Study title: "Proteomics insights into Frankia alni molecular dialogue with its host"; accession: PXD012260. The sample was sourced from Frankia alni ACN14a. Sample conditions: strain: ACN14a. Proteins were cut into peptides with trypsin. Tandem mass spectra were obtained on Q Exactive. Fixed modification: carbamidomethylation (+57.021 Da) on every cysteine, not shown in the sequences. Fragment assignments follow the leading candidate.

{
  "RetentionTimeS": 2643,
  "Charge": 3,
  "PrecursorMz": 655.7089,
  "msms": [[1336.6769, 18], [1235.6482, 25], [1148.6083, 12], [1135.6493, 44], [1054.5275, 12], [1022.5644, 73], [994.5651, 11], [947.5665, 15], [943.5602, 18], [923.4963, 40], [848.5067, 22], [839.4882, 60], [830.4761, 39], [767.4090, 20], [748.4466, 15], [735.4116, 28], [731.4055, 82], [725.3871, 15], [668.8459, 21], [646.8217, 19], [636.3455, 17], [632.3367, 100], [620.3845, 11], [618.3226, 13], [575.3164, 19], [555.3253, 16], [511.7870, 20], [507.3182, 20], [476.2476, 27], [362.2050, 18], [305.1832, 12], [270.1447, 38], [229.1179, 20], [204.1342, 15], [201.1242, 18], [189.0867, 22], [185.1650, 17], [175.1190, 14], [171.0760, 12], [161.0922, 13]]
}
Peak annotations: y2 +GK 204.1342, y3 +T 305.1832, y4 +G 362.2050, y5 +N 476.2476, y6 +V 575.3164, y7 +G 632.3367, y8 +V 731.4055, y9 +V 830.4761, y10 +L 943.5602, y17^2 839.4882, b2 +TS 189.0867, b9 923.4963, b10 +V 1022.5644, b10^2 511.7870, b11 +L 1135.6493, b2-H2O 171.0760, b3-H2O 270.1447, a2 161.0922, a10 994.5651, internal PDRPAV 636.3455
Suggested sequence: TSVPDRPAVVLVVGVNGTGK
How sure: very high, 99%
Chemical formula: C86H149N25O27 | Precursor error: -0.3 ppm | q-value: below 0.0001 | From protein: Signal recognition particle receptor FtsY (ftsY, Q0RDN9) | Residues: 214-233 | Protein's organism: Frankia alni | Order taken from the database: T1-S2, P4-V9, G19-K20